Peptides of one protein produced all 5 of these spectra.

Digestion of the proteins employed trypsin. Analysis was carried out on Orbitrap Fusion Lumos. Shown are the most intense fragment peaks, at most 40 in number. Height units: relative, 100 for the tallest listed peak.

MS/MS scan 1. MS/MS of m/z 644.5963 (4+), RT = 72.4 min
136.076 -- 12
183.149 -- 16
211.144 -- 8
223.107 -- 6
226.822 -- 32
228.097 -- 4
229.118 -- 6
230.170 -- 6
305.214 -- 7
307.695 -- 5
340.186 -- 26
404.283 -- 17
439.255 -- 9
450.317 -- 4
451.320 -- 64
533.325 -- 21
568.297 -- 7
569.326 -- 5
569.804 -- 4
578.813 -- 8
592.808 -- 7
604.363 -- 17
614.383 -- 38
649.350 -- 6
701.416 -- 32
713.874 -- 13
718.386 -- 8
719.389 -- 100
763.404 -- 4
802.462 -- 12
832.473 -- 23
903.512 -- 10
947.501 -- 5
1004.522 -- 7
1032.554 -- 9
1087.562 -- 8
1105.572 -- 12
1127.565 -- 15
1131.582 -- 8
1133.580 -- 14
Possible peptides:
  (tmtpro)-VEADLN(deam)GTPIEVETTSYK(tmtpro), probability 0.99
Ion assignments:
136.076 -- 12 imm. Y
183.149 -- 16 int(PI-CO)
211.144 -- 8 int(PI)
223.107 -- 6 unassigned
226.822 -- 32 unassigned
228.097 -- 4 unassigned
229.118 -- 6 int(DL)
230.170 -- 6 unassigned
305.214 -- 7 tag ion
307.695 -- 5 y2++
340.186 -- 26 int(PIE)
404.283 -- 17 b1+
439.255 -- 9 int(PIEV)
450.317 -- 4 unassigned
451.320 -- 64 y1+
533.325 -- 21 b2+
568.297 -- 7 int(PIEVE)
569.326 -- 5 unassigned
569.804 -- 4 unassigned
578.813 -- 8 unassigned
592.808 -- 7 unassigned
604.363 -- 17 b3+
614.383 -- 38 y2+
649.350 -- 6 unassigned
701.416 -- 32 y3+
713.874 -- 13 unassigned
718.386 -- 8 unassigned
719.389 -- 100 b4+
763.404 -- 4 unassigned
802.462 -- 12 y4+
832.473 -- 23 b5+
903.512 -- 10 y5+
947.501 -- 5 b6+
1004.522 -- 7 b7+
1032.554 -- 9 y6+
1087.562 -- 8 b8-H2O+
1105.572 -- 12 b8+
1127.565 -- 15 unassigned
1131.582 -- 8 unassigned
1133.580 -- 14 unassigned

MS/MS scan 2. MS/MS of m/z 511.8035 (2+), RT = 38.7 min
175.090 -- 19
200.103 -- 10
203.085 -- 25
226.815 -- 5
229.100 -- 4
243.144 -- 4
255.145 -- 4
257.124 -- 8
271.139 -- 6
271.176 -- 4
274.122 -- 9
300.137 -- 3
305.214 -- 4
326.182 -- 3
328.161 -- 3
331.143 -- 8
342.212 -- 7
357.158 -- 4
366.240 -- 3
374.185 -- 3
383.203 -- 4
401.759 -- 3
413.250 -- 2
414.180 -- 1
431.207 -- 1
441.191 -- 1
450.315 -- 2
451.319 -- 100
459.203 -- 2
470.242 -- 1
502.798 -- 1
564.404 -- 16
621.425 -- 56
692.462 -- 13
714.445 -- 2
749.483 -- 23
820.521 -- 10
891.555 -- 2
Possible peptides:
  MAAGAGIK(tmtpro), probability 0.99
Ion assignments:
175.090 -- 19 a2+
200.103 -- 10 int(AAG)
203.085 -- 25 b2+
226.815 -- 5 unassigned
229.100 -- 4 unassigned
243.144 -- 4 unassigned
255.145 -- 4 unassigned
257.124 -- 8 int(AGAG)
271.139 -- 6 int(AAGA)
271.176 -- 4 unassigned
274.122 -- 9 b3+
300.137 -- 3 unassigned
305.214 -- 4 tag ion
326.182 -- 3 unassigned
328.161 -- 3 unassigned
331.143 -- 8 b4+
342.212 -- 7 unassigned
357.158 -- 4 unassigned
366.240 -- 3 unassigned
374.185 -- 3 unassigned
383.203 -- 4 unassigned
401.759 -- 3 unassigned
413.250 -- 2 unassigned
414.180 -- 1 unassigned
431.207 -- 1 a6+
441.191 -- 1 b6-H2O+
450.315 -- 2 unassigned
451.319 -- 100 y1+
459.203 -- 2 b6+
470.242 -- 1 unassigned
502.798 -- 1 precursor-H2O++
564.404 -- 16 y2+
621.425 -- 56 y3+
692.462 -- 13 y4+
714.445 -- 2 unassigned
749.483 -- 23 y5+
820.521 -- 10 y6+
891.555 -- 2 y7+

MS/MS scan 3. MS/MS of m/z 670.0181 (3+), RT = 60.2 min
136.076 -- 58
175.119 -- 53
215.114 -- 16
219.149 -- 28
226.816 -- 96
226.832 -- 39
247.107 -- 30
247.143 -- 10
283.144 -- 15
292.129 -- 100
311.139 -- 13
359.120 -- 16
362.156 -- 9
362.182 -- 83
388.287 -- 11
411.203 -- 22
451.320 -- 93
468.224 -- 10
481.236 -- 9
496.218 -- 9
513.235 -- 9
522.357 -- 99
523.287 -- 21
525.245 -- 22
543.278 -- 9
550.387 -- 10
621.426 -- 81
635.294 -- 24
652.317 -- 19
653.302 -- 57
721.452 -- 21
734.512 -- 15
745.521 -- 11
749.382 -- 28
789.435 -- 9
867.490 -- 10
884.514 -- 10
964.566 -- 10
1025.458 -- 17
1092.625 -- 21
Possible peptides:
  (tmtpro)-MSPEM(ox)EVYGNVK(tmtpro), probability 0.99
Ion assignments:
136.076 -- 58 imm. Y
175.119 -- 53 unassigned
215.114 -- 16 unassigned
219.149 -- 28 unassigned
226.816 -- 96 unassigned
226.832 -- 39 unassigned
247.107 -- 30 unassigned
247.143 -- 10 unassigned
283.144 -- 15 unassigned
292.129 -- 100 unassigned
311.139 -- 13 unassigned
359.120 -- 16 unassigned
362.156 -- 9 unassigned
362.182 -- 83 unassigned
388.287 -- 11 unassigned
411.203 -- 22 unassigned
451.320 -- 93 y1+
468.224 -- 10 unassigned
481.236 -- 9 unassigned
496.218 -- 9 unassigned
513.235 -- 9 unassigned
522.357 -- 99 unassigned
523.287 -- 21 b2+
525.245 -- 22 unassigned
543.278 -- 9 unassigned
550.387 -- 10 y2+
621.426 -- 81 unassigned
635.294 -- 24 unassigned
652.317 -- 19 unassigned
653.302 -- 57 unassigned
721.452 -- 21 y4+
734.512 -- 15 unassigned
745.521 -- 11 unassigned
749.382 -- 28 b4+
789.435 -- 9 unassigned
867.490 -- 10 y5-NH3+
884.514 -- 10 y5+
964.566 -- 10 unassigned
1025.458 -- 17 b6+
1092.625 -- 21 unassigned

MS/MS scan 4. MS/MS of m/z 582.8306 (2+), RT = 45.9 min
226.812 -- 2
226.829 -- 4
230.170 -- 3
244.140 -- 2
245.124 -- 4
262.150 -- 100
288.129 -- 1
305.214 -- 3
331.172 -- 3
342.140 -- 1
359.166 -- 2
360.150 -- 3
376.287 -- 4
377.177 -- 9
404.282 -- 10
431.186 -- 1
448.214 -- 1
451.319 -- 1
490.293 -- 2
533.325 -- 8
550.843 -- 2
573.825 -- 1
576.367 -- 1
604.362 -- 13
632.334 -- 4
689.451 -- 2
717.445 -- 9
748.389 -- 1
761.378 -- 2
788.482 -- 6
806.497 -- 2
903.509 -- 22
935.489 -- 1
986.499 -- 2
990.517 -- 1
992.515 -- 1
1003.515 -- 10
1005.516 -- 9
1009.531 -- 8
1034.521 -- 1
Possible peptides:
  (tmtpro)-VEALAN(deam)SR, probability 0.99
Ion assignments:
226.812 -- 2 unassigned
226.829 -- 4 unassigned
230.170 -- 3 unassigned
244.140 -- 2 y2-H2O+
245.124 -- 4 y2-NH3+
262.150 -- 100 y2+
288.129 -- 1 unassigned
305.214 -- 3 tag ion
331.172 -- 3 unassigned
342.140 -- 1 unassigned
359.166 -- 2 y3-H2O+
360.150 -- 3 y3-NH3+
376.287 -- 4 a1+
377.177 -- 9 y3+
404.282 -- 10 b1+
431.186 -- 1 y4-NH3+
448.214 -- 1 y4+
451.319 -- 1 unassigned
490.293 -- 2 unassigned
533.325 -- 8 b2+
550.843 -- 2 unassigned
573.825 -- 1 precursor-H2O++
576.367 -- 1 a3+
604.362 -- 13 b3+
632.334 -- 4 y6+
689.451 -- 2 a4+
717.445 -- 9 b4+
748.389 -- 1 unassigned
761.378 -- 2 y7+
788.482 -- 6 b5+
806.497 -- 2 unassigned
903.509 -- 22 b6+
935.489 -- 1 unassigned
986.499 -- 2 unassigned
990.517 -- 1 unassigned
992.515 -- 1 unassigned
1003.515 -- 10 unassigned
1005.516 -- 9 unassigned
1009.531 -- 8 unassigned
1034.521 -- 1 unassigned

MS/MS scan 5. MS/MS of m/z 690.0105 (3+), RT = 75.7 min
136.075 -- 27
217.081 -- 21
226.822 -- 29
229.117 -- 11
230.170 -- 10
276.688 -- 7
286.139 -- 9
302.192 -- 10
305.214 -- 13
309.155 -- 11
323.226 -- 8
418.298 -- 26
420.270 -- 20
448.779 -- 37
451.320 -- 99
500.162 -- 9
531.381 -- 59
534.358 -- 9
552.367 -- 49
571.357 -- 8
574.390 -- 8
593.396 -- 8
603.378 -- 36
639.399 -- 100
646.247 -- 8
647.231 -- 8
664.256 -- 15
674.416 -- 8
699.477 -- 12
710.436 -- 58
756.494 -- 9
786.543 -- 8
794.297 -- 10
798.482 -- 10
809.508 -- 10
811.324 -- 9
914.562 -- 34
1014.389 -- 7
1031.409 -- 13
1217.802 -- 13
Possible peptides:
  SEEGNFFYGVEVASTK(tmtpro), probability 0.99
Ion assignments:
136.075 -- 27 imm. Y
217.081 -- 21 b2+
226.822 -- 29 unassigned
229.117 -- 11 int(VE)
230.170 -- 10 unassigned
276.688 -- 7 y2++
286.139 -- 9 int(GVE)
302.192 -- 10 unassigned
305.214 -- 13 tag ion
309.155 -- 11 unassigned
323.226 -- 8 unassigned
418.298 -- 26 unassigned
420.270 -- 20 unassigned
448.779 -- 37 unassigned
451.320 -- 99 y1+
500.162 -- 9 b5-NH3+
531.381 -- 59 unassigned
534.358 -- 9 y2-H2O+
552.367 -- 49 y2+
571.357 -- 8 unassigned
574.390 -- 8 unassigned
593.396 -- 8 unassigned
603.378 -- 36 unassigned
639.399 -- 100 y3+
646.247 -- 8 b6-H2O+
647.231 -- 8 b6-NH3+
664.256 -- 15 b6+
674.416 -- 8 unassigned
699.477 -- 12 unassigned
710.436 -- 58 y4+
756.494 -- 9 unassigned
786.543 -- 8 unassigned
794.297 -- 10 b7-NH3+
798.482 -- 10 unassigned
809.508 -- 10 y5+
811.324 -- 9 b7+
914.562 -- 34 unassigned
1014.389 -- 7 b9-NH3+
1031.409 -- 13 b9+
1217.802 -- 13 unassigned

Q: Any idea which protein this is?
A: Major outer membrane protein (Bd0427, Q6MQN4).

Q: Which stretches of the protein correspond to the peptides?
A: VEALANSR (25-32), MSPEMEVYGNVK (201-212), VEADLNGTPIEVETTSYK (216-233), SEEGNFFYGVEVASTK (243-258), MAAGAGIK (313-320).

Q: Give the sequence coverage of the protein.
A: Sequence coverage: 62/353 residues, 18%.